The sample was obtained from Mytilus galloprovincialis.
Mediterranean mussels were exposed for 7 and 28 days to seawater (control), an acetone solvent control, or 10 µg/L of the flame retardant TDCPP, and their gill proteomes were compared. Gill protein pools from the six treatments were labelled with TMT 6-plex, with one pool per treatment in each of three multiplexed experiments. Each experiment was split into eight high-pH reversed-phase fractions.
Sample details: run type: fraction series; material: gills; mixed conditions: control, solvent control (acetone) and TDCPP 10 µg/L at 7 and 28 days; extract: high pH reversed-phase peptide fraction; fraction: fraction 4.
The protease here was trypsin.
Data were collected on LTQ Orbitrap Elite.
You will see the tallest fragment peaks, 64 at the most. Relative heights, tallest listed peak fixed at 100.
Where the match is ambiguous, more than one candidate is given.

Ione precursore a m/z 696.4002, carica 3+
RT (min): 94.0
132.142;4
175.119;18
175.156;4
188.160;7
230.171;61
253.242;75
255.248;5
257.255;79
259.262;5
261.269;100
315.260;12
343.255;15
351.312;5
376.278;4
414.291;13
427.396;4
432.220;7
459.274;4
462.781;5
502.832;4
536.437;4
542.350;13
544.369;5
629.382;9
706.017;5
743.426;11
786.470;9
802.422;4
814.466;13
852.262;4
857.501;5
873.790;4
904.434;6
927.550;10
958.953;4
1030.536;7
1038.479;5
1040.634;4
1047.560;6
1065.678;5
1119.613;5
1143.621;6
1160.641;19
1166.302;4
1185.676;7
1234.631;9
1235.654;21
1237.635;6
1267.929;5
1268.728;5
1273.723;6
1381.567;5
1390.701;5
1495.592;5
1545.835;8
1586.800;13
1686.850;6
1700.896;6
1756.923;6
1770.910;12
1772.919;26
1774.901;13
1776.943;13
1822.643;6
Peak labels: 175.119 (y1), 230.171 (whole tag), 315.260 (a1), 343.255 (b1), 414.291 (b2), 432.220 (y3), 542.350 (b3), 629.382 (b4), 743.426 (b5), 786.470 (a6), 814.466 (b6), 927.550 (b7), 1030.536 (y6-17), 1040.634 (b8), 1047.560 (y6), 1143.621 (y7-17), 1160.641 (y7), 1273.723 (y8), 1545.835 (y11)
Peptide matches:
* (tmt)-LAQSNAILK(tmt)EEQER - secure
Mass error: -0.0 ppm | Share of listed intensity explained: 32%